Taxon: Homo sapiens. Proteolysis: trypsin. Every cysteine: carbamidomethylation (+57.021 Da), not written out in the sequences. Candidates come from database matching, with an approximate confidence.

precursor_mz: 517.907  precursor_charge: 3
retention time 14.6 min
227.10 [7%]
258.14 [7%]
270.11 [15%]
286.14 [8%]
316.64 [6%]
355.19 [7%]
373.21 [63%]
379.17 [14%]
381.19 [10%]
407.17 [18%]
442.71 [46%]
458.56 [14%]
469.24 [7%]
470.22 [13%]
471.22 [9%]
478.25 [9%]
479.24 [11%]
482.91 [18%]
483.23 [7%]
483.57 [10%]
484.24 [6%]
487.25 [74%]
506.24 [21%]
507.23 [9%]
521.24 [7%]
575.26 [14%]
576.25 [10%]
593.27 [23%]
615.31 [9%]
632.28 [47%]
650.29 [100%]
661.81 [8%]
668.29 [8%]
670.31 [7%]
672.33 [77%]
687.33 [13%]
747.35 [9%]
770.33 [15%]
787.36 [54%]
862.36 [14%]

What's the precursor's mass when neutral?
1550.699 Da, the result of (m/z minus 1.00728) times 3.

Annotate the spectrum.
y3 at 373.21; y4 at 487.25; y5 at 615.31; y6 at 672.33; y7 at 787.36; y8^2 at 442.71; y9^2 at 471.22; b7 at 668.29; y2-18 at 258.14; y3-18 at 355.19; y4-18 at 469.24; y4-17 at 470.22; y7-17 at 770.33; b3-18 at 270.11; b4-18 at 407.17; b5-18 at 506.24; b6-18 at 593.27; b7-18 at 650.29; b8-18 at 747.35; b9-18 at 862.36; internal GHVS at 381.19

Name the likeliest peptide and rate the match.
ETGHVSGPDGQNPEK 99%